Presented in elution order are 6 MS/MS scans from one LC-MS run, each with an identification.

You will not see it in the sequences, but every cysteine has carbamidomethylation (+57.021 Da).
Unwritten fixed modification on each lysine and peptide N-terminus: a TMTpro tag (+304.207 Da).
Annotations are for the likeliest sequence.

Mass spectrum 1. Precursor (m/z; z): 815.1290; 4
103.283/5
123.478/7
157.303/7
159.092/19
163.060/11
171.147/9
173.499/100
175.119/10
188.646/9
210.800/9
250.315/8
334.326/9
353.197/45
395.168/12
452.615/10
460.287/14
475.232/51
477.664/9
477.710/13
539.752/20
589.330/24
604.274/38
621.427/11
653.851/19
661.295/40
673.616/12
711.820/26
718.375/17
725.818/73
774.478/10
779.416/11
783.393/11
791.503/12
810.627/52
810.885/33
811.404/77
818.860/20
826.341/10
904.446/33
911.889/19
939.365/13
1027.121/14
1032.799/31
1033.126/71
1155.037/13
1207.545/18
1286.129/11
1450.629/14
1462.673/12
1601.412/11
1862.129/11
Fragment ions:
175.119: y1
791.503: y4
460.287: y5++
589.330: y7++
653.851: y8++
718.375: y9++
811.404: y11++
904.446: y12++
1155.037: y16++
353.197: b3++
475.232: b5++
539.752: b6++
1207.545: b7
604.274: b7++
661.295: b8++
1450.629: b9
725.818: b9++
818.860: b10++
911.889: b12++
774.478: y4-NH3
810.627: precursor-H2O++++
159.092: Imm-W
810.885: precursor-H2O++++ M+1
Top hit: REDEDEENEWGEEEEEQPSKR, 99%
Chemical formula: C122[13C]14H207N33[15N]4O55

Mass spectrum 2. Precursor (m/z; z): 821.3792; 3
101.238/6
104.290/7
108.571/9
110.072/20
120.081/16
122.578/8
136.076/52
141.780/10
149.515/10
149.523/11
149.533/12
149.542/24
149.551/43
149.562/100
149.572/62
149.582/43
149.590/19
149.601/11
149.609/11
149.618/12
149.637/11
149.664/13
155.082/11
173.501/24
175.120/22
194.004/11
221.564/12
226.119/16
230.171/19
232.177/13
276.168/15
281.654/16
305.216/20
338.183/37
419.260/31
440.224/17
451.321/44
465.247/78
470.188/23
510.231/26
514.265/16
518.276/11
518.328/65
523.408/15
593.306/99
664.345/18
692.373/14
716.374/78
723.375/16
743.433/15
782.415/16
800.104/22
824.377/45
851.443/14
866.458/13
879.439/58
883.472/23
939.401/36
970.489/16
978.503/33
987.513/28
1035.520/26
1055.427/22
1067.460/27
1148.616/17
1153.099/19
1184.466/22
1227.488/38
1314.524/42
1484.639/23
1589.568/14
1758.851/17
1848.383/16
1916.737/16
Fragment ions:
175.120: y1
276.168: y2
593.306: y5
664.345: y6
824.377: y7
939.401: y8
1067.460: y9
1227.488: y10
1314.524: y11
1484.639: y13
465.247: b1
716.374: b4
879.439: b5
978.503: b6
1035.520: b7
1148.616: b8
851.443: a5
226.119: internal-APG
514.265: internal-PPGYV
136.076: Imm-Y
305.216: whole tag
Top hit: CPPGYVGLSCQDCAPGYTR, 99%
Chemical formula: C98[13C]7H161N27[15N]2O33S3

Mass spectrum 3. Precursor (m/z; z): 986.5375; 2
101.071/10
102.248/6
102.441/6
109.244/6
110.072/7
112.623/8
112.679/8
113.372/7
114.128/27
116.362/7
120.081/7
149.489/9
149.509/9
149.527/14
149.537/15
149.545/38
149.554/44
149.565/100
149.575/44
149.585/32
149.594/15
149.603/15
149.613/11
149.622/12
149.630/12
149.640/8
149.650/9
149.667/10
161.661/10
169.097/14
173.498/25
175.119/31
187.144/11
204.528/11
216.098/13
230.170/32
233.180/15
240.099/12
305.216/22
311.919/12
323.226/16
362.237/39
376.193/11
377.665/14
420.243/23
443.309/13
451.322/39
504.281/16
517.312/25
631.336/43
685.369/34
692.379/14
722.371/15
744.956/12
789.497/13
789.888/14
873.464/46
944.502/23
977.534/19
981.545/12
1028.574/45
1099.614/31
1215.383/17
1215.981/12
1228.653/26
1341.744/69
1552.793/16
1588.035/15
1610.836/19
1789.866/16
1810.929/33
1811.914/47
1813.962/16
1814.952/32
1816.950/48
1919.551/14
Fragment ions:
175.119: y1
504.281: y4
1028.574: y9
1099.614: y10
1228.653: y11
1341.744: y12
1610.836: y15
362.237: b1
631.336: b4
873.464: b6
944.502: b7
977.534: precursor-H2O++
305.216: whole tag
Top hit: GPGDLEAPTNLVISER, 90%
Chemical formula: C79[13C]7H143N21[15N]2O29

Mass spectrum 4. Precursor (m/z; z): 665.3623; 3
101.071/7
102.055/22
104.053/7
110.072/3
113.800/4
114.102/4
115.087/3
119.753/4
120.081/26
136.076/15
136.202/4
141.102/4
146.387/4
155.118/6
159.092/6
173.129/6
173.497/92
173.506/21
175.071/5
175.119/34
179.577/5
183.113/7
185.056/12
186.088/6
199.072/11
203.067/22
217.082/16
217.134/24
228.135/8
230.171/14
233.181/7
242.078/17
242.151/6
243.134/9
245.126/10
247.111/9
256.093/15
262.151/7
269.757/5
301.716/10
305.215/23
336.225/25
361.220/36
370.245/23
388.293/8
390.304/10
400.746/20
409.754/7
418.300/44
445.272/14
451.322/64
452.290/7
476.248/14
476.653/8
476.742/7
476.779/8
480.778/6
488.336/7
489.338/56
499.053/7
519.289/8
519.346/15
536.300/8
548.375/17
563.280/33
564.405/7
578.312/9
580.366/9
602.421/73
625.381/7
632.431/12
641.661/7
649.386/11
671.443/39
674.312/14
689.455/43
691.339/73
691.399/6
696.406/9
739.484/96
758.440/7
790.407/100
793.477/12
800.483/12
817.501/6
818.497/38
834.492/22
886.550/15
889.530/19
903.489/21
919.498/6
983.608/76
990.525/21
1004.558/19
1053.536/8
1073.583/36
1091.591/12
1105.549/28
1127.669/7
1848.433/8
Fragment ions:
175.119: y1
262.151: y2
361.220: y3
476.248: y4
563.280: y5
691.339: y6
790.407: y7
903.489: y8
990.525: y9
1105.549: y10
418.300: b1
489.338: b2
602.421: b3
689.455: b4
818.497: b5
889.530: b6
1004.558: b7
1091.591: b8
245.126: y2-NH3
674.312: y6-NH3
671.443: b4-H2O
800.483: b5-H2O
1073.583: b8-H2O
390.304: a1
175.071: internal-DS-CO
185.056: internal-DS-H2O
199.072: internal-SE-H2O
203.067: internal-DS
217.082: internal-SE
228.135: internal-VQ
101.071: Imm-Q
102.055: Imm-E
305.215: whole tag
Top hit: LALSEADSLVQSDVSR, 99%
Chemical formula: C78[13C]7H145N21[15N]2O31

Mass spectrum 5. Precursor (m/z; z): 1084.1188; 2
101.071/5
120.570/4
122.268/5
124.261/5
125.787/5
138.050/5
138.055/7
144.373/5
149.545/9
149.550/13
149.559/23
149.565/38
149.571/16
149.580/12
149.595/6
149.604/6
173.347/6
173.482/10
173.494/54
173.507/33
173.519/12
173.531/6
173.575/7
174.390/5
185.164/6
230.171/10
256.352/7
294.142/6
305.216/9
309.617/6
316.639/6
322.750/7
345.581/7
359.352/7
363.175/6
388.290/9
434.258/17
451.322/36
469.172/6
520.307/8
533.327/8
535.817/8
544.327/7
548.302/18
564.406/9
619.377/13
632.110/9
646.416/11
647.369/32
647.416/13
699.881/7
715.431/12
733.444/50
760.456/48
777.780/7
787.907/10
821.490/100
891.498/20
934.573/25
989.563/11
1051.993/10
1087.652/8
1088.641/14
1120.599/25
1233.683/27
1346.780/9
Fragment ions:
451.322: y1
564.406: y2
821.490: y4
934.573: y5
434.258: b1
548.302: b2
647.369: b3
760.456: b4
891.498: b5
1120.599: b7
1233.683: b8
1346.780: b9
520.307: a2
619.377: a3
101.071: Imm-Q
305.216: whole tag
Top hit: ENVIMTQILPCIK, 90%
Chemical formula: C84[13C]14H169N19[15N]4O26S2

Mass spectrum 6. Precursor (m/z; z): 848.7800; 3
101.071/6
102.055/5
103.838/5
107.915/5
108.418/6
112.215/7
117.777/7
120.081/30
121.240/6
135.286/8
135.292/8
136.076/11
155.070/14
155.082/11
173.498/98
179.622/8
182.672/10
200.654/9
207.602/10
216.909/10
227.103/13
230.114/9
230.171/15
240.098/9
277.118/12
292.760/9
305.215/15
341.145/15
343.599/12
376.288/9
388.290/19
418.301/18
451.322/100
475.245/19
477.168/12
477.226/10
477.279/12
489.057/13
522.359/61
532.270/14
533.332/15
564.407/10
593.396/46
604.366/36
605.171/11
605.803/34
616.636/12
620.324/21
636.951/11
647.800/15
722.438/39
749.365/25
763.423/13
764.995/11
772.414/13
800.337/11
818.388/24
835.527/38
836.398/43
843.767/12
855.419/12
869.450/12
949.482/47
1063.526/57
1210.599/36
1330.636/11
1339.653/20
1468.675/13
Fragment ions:
451.322: y1
522.359: y2
593.396: y3
722.438: y4
835.527: y5
620.324: b3
749.365: b4
836.398: b5
949.482: b6
1063.526: b7
1210.599: b8
1468.675: b10
818.388: b5-H2O
277.118: internal-FE
101.071: Imm-Q
102.055: Imm-E
120.081: Imm-F
305.215: whole tag
Top hit: EADESLNFEEQILEAAK, 99%
Chemical formula: C99[13C]14H180N22[15N]4O39

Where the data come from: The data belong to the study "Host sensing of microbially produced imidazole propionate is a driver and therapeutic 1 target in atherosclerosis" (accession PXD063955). Sample source (organism): Mus musculus. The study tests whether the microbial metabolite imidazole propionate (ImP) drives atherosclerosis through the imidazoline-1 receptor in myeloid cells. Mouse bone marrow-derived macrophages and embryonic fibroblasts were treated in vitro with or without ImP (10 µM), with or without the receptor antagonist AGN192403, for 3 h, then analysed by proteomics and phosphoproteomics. Enzyme: trypsin. The measurements used Orbitrap Fusion as the mass spectrometer and HCD for fragmentation.